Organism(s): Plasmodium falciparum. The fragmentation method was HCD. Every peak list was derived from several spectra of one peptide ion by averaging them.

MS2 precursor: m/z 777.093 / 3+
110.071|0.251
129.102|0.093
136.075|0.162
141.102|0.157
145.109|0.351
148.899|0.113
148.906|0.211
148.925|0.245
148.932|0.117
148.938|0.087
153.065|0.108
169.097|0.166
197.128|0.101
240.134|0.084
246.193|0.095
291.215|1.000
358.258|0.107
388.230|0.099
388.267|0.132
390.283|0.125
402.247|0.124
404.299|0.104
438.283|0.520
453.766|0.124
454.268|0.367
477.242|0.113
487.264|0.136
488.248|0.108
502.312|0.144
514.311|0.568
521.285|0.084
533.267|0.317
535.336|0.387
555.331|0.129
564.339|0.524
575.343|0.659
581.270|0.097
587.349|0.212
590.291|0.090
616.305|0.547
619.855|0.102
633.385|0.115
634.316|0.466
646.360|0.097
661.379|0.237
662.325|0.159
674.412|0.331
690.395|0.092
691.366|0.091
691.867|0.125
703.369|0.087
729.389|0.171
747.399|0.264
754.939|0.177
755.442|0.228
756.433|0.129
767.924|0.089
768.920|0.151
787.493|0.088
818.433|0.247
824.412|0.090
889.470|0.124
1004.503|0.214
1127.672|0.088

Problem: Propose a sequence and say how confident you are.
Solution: (itraq4)-ATSETLAADPTPAATIVHFK(itraq4)
Posterior probability: 99%

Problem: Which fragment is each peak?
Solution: 291.215 -> y1 | 575.343 -> y3 | 616.305 -> b5-H2O | 564.339 -> y9²⁺ | 438.283 -> y2 | 634.316 -> b5 | 454.268 -> internal PAATI | 145.109 -> cleaved tag | 674.412 -> y4 | 533.267 -> b4 | 747.399 -> b6 | 110.071 -> imm(H) | 818.433 -> b7 | 1004.503 -> b9 | 729.389 -> b6-H2O | 169.097 -> internal PA | 141.102 -> internal PA-CO | 555.331 -> y9-H2O²⁺ | 889.470 -> b8 | 787.493 -> y5 | 1127.672 -> y9 | 240.134 -> internal PAA